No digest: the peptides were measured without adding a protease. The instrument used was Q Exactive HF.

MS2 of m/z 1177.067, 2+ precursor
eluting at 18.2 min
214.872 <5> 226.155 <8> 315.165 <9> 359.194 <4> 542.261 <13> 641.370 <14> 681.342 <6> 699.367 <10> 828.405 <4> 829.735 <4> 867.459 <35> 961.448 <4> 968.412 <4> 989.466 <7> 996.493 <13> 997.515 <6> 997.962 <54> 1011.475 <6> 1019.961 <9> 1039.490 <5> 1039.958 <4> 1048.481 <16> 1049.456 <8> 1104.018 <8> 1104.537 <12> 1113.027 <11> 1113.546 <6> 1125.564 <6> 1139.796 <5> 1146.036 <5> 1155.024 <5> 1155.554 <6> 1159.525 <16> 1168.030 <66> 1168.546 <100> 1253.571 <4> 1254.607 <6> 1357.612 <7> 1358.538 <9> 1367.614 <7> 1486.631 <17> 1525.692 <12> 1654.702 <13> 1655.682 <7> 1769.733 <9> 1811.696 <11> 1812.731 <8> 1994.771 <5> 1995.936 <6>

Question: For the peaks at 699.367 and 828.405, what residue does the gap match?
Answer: Here the gap is 129.038, a match for glutamate (E) with its residue mass of 129.043.

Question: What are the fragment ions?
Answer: {"y3": 315.165, "y6": 641.370, "y8": 867.459, "y9": 996.493, "y10": 1125.564, "y14": 1525.692, "y18 2+": 997.962, "y19 2+": 1048.481, "b3": 359.194, "b6": 699.367, "b7": 828.405, "b12": 1357.612, "b13": 1486.631, "b18 2+": 1019.961, "b20 2+": 1104.018, "y18-NH3 2+": 989.466, "y19-H2O 2+": 1039.490, "y19-NH3 2+": 1039.958, "b6-H2O": 681.342, "b10-NH3 2+": 542.261, "b17-H2O 2+": 961.448, "b18-NH3 2+": 1011.475, "precursor-NH3 2+": 1168.546, "internal PK": 226.155}

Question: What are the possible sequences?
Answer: EKTPKDESANQEEPEARVPAQ (almost certain, 99%)

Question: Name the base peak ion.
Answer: The annotation at m/z 1168.546 is precursor-NH3 2+, which stands for the whole peptide after loss of ammonia.